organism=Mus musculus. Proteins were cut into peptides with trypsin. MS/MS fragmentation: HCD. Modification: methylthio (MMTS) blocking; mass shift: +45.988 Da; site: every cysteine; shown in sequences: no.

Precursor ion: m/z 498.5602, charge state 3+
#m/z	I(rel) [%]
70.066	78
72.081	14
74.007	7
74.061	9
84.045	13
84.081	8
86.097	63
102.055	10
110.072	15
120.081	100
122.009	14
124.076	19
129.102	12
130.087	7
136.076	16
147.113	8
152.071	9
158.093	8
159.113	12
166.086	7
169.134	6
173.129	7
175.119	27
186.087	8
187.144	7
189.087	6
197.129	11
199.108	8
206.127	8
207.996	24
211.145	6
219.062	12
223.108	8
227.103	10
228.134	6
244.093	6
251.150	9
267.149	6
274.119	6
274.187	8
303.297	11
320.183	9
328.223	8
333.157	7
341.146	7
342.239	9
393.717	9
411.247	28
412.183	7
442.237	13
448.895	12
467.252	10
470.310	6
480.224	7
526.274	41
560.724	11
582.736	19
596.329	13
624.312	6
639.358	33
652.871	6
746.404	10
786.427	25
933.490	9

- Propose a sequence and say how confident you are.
  CPENAFFLDHVR
Probability correct: 99%
Close rivals: nothing close

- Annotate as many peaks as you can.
  imm(P) 70.066
imm(V) 72.081
imm(E-H2O) 84.045
imm(L/I) 86.097
imm(E) 102.055
imm(H) 110.072
imm(F) 120.081
a1+ 122.009
y1-NH3+ 158.093
y1+ 175.119
internal NA 186.087
internal PE-CO 199.108
y3++ 206.127
a2+ 219.062
internal PE 227.103
internal EN 244.093
y2+ 274.187
y5++ 320.183
internal NAF 333.157
internal PEN 341.146
y6++ 393.717
y3+ 411.247
internal PENA 412.183
y11+++ 448.895
y7++ 467.252
internal NAFF 480.224
y4+ 526.274
y10++ 624.312
y5+ 639.358
y6+ 786.427
y7+ 933.490